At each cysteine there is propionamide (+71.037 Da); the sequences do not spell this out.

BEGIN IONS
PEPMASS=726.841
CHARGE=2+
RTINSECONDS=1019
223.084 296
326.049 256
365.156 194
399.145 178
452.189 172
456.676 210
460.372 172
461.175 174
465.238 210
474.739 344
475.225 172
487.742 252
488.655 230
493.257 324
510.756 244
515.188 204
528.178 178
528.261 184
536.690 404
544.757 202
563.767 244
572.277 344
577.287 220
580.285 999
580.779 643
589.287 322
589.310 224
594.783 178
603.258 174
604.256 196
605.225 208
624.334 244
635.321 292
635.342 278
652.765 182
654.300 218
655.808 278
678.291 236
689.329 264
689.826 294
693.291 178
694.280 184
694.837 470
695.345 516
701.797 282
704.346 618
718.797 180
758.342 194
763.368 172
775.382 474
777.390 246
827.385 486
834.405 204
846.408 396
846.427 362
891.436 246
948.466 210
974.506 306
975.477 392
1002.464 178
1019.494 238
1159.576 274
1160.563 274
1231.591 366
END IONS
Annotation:
| m/z | ion |
|---|---|
| 365.156 | y4 |
| 487.742 | b9(2+) |
| 493.257 | HVQQ internal |
| 544.757 | b10(2+) |
| 580.285 | b11(2+) |
| 678.291 | y7 |
| 689.329 | b13(2+) |
| 689.826 | b13(2+) M+1 |
| 694.837 | parent-CH4SO(2+) |
| 695.345 | parent-CH4SO(2+) M+1 |
| 704.346 | b6 |
| 775.382 | b7 |
| 846.427 | b8 |
| 1159.576 | b11 |
Best hit: NPHVQQAAQNAAM[Oxidation]G [high, 99%]
PTMs: oxidation on M13 | Formula: C58H93N21O21S | Theoretical neutral mass: 1451.6576 Da | Bonds covered: 7 of 13 | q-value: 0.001 | From protein: Secretory carrier-associated membrane protein 5 (SCAMP5, Q8TAC9) | Protein's organism: Homo sapiens | Measured neutral mass: 1451.667 Da | Cleavage: one end was not made by the enzyme | Residues whose order the peaks leave open: N1-Q6, A12-M13

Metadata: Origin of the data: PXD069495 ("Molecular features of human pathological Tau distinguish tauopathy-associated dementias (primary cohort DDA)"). Source organism: Homo sapiens. Sample details: material: cerebral cortex; clinical group: chronic traumatic encephalopathy; extract: sarkosyl-insoluble fraction. Digestion of the proteins employed trypsin. Measured on timsTOF Pro.